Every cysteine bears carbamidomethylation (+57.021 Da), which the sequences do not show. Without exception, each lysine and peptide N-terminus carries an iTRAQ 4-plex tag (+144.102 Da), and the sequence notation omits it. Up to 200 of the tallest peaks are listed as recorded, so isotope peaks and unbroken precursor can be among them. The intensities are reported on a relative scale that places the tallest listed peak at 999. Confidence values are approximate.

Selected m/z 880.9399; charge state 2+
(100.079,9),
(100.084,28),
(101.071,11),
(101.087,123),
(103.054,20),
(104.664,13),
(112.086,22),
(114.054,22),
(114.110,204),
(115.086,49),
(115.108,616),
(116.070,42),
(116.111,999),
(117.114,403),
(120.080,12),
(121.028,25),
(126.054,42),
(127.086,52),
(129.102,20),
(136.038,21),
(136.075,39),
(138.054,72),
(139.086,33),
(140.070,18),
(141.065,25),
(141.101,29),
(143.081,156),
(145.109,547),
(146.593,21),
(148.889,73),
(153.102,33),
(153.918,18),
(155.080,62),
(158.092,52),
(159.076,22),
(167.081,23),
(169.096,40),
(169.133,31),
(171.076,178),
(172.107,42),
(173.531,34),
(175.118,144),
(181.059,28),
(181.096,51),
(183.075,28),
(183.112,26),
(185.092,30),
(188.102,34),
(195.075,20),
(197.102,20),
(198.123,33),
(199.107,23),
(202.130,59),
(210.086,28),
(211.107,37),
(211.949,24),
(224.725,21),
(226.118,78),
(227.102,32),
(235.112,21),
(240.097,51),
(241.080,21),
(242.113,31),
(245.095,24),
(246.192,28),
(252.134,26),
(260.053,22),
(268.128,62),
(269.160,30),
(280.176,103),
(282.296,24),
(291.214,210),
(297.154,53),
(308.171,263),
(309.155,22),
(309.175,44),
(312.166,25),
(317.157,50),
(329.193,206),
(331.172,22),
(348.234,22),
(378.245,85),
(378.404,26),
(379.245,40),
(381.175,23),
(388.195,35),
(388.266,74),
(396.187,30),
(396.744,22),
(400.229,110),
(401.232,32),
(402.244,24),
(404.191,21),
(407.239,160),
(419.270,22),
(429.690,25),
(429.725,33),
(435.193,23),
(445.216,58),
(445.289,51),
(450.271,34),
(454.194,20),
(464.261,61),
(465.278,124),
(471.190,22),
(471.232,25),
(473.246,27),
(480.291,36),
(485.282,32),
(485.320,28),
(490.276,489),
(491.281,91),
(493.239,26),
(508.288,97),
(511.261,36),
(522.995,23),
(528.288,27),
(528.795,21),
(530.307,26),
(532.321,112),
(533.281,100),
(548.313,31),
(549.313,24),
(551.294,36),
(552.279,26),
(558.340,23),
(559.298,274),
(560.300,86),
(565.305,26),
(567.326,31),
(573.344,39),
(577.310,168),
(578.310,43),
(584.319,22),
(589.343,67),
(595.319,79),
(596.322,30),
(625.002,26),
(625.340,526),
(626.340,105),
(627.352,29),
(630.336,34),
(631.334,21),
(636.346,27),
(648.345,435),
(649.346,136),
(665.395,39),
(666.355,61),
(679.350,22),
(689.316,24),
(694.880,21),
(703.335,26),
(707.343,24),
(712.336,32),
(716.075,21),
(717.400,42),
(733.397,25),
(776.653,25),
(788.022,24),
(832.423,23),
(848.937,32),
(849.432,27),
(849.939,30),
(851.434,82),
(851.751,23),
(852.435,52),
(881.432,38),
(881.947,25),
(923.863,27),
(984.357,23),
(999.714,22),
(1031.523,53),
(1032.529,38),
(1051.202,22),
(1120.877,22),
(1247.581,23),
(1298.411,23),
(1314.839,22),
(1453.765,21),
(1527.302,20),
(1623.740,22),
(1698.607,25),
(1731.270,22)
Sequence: YVTSAPM[Oxidation]PEPQAPGR
Confidence: 0.99
Modifications: oxidation on M7
Chemical formula: C74[13C]3H121N20[15N]O24S
Monoisotopic mass: 1759.8685 Da
Precursor mass error: -1.8 ppm
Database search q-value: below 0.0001
Precursor neutral mass: 1759.865 Da
Labelled peaks:
tag reporter: 116.11
tag reporter: 115.11
tag ion: 145.11
y6+: 625.34
b3-H2O+: 490.28
b5-H2O+: 648.35
tag reporter: 117.11
b1+: 308.17
y3+: 329.19
tag reporter: 114.11
b4-H2O+: 577.31
b2+: 407.24
y1+: 175.12
b5-H2O+ isotope: 649.35
y4+: 400.23
y6+ isotope: 626.34
a1+: 280.18
b3+: 508.29
b3-H2O+ isotope: 491.28
y8+: 851.43
b4+: 595.32
int PQ: 226.12
int PG: 155.08
b5+: 666.36
int PQA: 297.15
y10-CH4SO+: 1031.52
int PG-CO: 127.09
y1-NH3+: 158.09
y8+ isotope: 852.44
b1+ isotope: 309.18
b4-H2O+ isotope: 578.31
int AP: 169.10
imm Y: 136.08
y10-CH4SO+ isotope: 1032.53
a3+: 480.29
y5-NH3+: 511.26
int PQ-CO: 198.12
parent-CH4SO++: 848.94
y4+ isotope: 401.23
int PE: 227.10
a4+: 567.33
parent-CH4SO++ 2nd isotope: 849.94
b4+ isotope: 596.32
int AP-CO: 141.10
parent-CH4SO++ isotope: 849.43
y5+: 528.29
int SA-H2O: 141.07
y3-NH3+: 312.17
int PM[Oxidation]: 245.10
int PE-CO: 199.11
imm R-NH3: 112.09
int SA: 159.08
int PM[Oxidation]PE: 471.19
imm Q: 101.07

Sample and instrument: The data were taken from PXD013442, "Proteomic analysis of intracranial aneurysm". Organism: Homo sapiens. Proteolytic enzyme: trypsin. Note that the data were acquired on LTQ Orbitrap with HCD fragmentation.